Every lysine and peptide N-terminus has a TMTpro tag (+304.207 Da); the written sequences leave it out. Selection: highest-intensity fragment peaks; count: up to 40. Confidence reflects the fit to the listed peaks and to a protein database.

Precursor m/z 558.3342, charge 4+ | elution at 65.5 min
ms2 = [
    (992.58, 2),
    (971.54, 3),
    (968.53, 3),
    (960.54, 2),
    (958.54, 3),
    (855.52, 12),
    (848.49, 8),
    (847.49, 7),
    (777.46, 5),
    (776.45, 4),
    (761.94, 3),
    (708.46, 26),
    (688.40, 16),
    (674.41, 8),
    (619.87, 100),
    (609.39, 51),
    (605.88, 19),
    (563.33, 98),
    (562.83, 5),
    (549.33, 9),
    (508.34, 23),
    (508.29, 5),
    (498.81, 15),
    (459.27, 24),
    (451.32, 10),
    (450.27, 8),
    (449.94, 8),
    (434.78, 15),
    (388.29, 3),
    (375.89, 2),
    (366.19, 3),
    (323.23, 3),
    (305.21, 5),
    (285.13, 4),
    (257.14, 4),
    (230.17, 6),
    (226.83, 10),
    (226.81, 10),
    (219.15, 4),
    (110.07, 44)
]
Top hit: MKQEIHFVTGK (99%)
Modified residues: only the fixed ones | Formula: C83[13C]21H171N19[15N]6O25S | Calculated mass: 2229.3125 Da | Error: -2.2 ppm | Bond coverage: 9 of 10 | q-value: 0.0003 | Protein match: arsenite-transporting ATPase (Bd3763, Q6MH02) | Location: 18-28 | Protein's organism: Bdellovibrio bacteriovorus | Neutral mass: 2229.308 Da | Order taken from the database: M1-K2
Fragment annotation: 110.07: H immonium | 257.14: HF-CO internal | 285.13: HF internal | 305.21: cleaved tag | 434.78: b2 2+ | 451.32: y1 | 459.27: b6 3+ | 498.81: b3 2+ | 508.29: b7 3+ | 508.34: y2 | 563.33: b4 2+ | 609.39: y3 | 619.87: b5 2+ | 688.40: b6 2+ | 708.46: y4 | 761.94: b7 2+ | 855.52: y5 | 992.58: y6

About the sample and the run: Source organism: Bdellovibrio bacteriovorus HD100. Conditions of this sample: strain: HD100 and K-12 MG1655; material: cell pellet; genotype: wild type; medium: Ca/HEPES buffer. Digested with trypsin. The experiment used Orbitrap Fusion Lumos as its mass spectrometer.